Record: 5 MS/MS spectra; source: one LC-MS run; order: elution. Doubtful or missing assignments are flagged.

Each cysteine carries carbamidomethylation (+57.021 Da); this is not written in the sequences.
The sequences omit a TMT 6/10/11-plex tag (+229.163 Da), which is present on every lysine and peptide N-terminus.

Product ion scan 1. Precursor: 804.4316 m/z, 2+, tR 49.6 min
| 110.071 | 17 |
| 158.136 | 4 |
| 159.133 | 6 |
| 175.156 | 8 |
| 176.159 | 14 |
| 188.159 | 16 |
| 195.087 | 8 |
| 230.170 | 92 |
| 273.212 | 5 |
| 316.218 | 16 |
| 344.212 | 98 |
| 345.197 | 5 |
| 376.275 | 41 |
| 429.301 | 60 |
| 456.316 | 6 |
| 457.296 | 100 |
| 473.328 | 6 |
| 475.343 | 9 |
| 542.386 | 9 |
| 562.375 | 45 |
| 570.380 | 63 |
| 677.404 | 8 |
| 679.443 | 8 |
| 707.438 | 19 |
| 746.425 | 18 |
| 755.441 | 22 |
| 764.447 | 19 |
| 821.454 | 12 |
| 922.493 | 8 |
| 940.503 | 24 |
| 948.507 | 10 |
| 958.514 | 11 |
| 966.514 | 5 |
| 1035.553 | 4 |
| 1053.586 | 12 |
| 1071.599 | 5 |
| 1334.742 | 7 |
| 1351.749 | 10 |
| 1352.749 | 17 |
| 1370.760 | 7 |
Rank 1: NIIHGS(+79.97)DSVK
Chance of being right: 99%
Modifications: phosphorylation on S6
Precursor neutral mass: 1606.849 Da
Fragment assignments:
b2: 457.296
b1: 344.212
whole tag: 230.170
b3: 570.380
a2: 429.301
y3: 562.375
y1: 376.275
y7-H3PO4: 940.503
precursor-H3PO4²⁺: 755.441
b4: 707.438
y5-H3PO4: 746.425
imm(H): 110.071
a1: 316.218
y8-H3PO4: 1053.586
b7-H3PO4: 948.507
a3: 542.386
y2: 475.343
a4: 679.443
y4: 677.404
int(HG): 195.087

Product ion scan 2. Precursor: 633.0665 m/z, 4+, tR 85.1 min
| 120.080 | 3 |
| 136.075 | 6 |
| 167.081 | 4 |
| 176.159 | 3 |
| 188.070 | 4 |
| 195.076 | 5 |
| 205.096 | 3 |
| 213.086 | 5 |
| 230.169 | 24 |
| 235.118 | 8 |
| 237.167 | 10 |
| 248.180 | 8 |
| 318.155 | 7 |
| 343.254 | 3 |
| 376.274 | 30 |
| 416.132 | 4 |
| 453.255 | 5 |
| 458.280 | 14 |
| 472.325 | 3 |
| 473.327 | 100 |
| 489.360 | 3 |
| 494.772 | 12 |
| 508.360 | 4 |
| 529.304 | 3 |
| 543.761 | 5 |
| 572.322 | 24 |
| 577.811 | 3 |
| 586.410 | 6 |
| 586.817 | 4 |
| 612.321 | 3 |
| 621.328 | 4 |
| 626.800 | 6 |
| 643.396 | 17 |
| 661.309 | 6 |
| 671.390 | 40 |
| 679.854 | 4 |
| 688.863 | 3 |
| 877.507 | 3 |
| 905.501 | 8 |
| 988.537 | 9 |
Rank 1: LDNVPHT(+79.97)PSS(+79.97)YIETLPK
Chance of being right: 45%
Competing matches: LDNVPHT(+79.97)PS(+79.97)SYIETLPK [40%]; LDNVPHT(+79.97)PSSYIET(+79.97)LPK [5%]; LDNVPHT(+79.97)PSSY(+79.97)IETLPK [5%]
Source protein: Nucleosome assembly protein 1-like 4 (NAP1L4, Q99733)
Precursor neutral mass: 2528.237 Da
Fragment assignments, taking the likeliest candidate:
y2: 473.327
b4: 671.390
y1: 376.274
whole tag: 230.169
b3: 572.322
a4: 643.396
b2: 458.280
b7-H3PO4²⁺: 494.772
y2²⁺: 237.167
b7-H3PO4: 988.537
b6: 905.501
int(PH): 235.118
y3: 586.410
imm(Y): 136.075
b9-H2O²⁺: 626.800
b7²⁺: 543.761
b6²⁺: 453.255
b9-H3PO4²⁺: 586.817
int(PHT(+79.97)): 416.132
a6: 877.507
b1: 343.254

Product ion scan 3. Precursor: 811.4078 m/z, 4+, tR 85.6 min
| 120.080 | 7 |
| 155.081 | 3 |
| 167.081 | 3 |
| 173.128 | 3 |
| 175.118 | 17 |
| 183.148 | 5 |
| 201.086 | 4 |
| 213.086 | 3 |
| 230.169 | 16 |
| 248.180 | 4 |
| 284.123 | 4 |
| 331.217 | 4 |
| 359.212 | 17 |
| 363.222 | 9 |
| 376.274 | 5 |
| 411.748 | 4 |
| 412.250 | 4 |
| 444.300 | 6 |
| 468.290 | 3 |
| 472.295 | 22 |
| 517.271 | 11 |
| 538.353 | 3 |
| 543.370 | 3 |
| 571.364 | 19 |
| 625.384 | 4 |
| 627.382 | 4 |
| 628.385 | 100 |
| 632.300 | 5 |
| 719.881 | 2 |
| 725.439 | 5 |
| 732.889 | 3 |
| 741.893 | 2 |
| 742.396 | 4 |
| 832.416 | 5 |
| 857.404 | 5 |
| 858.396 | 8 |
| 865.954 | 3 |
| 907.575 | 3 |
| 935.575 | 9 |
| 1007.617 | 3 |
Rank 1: ELVGPPLAETVFT(+79.97)PKTS(+79.97)PENVQDR
Chance of being right: 45%
Competing matches: ELVGPPLAET(+79.97)VFTPKTS(+79.97)PENVQDR [15%]; ELVGPPLAETVFTPKT(+79.97)S(+79.97)PENVQDR [10%]; ELVGPPLAET(+79.97)VFT(+79.97)PKTSPENVQDR [5%]
Precursor neutral mass: 3241.602 Da
Fragment assignments, taking the likeliest candidate:
b4: 628.385
b2: 472.295
b3: 571.364
b1: 359.212
y1: 175.118
whole tag: 230.169
y4: 517.271
b7: 935.575
imm(F): 120.080
a2: 444.300
y7: 857.404
b5: 725.439
a1: 331.217
int(AE): 201.086
a7: 907.575
int(GP): 155.081
a3: 543.370

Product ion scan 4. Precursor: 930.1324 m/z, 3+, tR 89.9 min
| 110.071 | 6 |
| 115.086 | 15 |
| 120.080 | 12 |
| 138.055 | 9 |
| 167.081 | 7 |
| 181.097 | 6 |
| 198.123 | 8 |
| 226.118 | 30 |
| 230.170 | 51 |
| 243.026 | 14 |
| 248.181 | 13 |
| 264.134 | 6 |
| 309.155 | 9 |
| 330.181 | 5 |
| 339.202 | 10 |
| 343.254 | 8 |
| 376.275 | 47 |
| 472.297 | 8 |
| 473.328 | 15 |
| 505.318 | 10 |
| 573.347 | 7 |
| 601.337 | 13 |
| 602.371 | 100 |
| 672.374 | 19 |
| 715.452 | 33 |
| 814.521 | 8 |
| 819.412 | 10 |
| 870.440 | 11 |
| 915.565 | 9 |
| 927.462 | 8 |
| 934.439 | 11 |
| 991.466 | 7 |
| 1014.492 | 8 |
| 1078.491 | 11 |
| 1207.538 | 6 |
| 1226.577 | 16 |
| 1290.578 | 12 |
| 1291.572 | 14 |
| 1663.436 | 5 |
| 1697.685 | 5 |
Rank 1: IEEAM(+15.99)DGSET(+79.97)PQLFTVLPEK
Chance of being right: 95%
Modifications: oxidation on M5 and phosphorylation on T10
Source protein: Splicing factor 3B subunit 2 (SF3B2, Q13435)
Precursor neutral mass: 2787.375 Da
Fragment assignments:
y3: 602.371
whole tag: 230.170
y1: 376.275
y4: 715.452
int(PQ): 226.118
b4: 672.374
b10-H3PO4 13C: 1291.572
b3: 601.337
imm(F): 120.080
b10-H3PO4: 1290.578
b6-CH4SO: 870.440
b6: 934.439
b8: 1078.491
y2: 505.318
int(PQL): 339.202
b5: 819.412
y6: 915.565
b1: 343.254
b7-CH4SO: 927.462
y5: 814.521
b8-CH4SO: 1014.492
b2: 472.297
int(PQ-CO): 198.123
b7: 991.466
a3: 573.347
b9: 1207.538

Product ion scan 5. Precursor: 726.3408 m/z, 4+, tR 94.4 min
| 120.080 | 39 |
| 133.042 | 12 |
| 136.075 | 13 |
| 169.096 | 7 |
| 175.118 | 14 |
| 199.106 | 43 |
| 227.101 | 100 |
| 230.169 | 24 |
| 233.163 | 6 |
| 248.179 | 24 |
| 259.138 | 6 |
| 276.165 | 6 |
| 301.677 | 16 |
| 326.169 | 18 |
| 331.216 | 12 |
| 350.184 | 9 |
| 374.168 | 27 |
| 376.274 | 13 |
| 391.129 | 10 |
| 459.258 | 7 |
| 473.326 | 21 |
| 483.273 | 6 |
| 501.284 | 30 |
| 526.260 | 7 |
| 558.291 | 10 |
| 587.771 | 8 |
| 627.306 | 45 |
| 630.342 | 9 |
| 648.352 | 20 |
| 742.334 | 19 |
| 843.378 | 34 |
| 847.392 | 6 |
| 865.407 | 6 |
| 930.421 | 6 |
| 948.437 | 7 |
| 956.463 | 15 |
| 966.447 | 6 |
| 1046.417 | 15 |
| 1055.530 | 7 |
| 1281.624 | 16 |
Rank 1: TS(+79.97)TFCGTPEFLAPEVLTDTSYTR
Chance of being right: 55%
Competing matches: TST(+79.97)FCGTPEFLAPEVLTDTSYTR [40%]
Source protein: Serine/threonine-protein kinase N1 (PKN1, Q16512)
Precursor neutral mass: 2901.334 Da
Fragment assignments, taking the likeliest candidate:
int(PE): 227.101
y5: 627.306
int(TP): 199.106
imm(F): 120.080
y7: 843.378
b3-H3PO4: 501.284
int(PEF): 374.168
whole tag: 230.169
b4-H3PO4: 648.352
y6: 742.334
int(PEV): 326.169
y11: 1281.624
y8: 956.463
b7-H2O: 1046.417
y1: 175.118
imm(Y): 136.075
b1: 331.216
imm(C(cam)): 133.042
int(PEFLA): 558.291
int(AP): 169.096
y4: 526.260
y9: 1055.530
y2-NH3: 259.138
b7-H3PO4: 966.447
b6-H3PO4: 865.407
y2: 276.165

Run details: organism=Homo sapiens. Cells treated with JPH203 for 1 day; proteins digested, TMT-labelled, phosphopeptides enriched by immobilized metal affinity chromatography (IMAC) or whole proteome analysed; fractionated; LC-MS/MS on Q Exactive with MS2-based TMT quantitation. Conditions of this sample: strain: KKU-100; material: biliary tract cancer cells; extract: IMAC phosphopeptide enrichment. Digested with trypsin. Acquired on Q Exactive.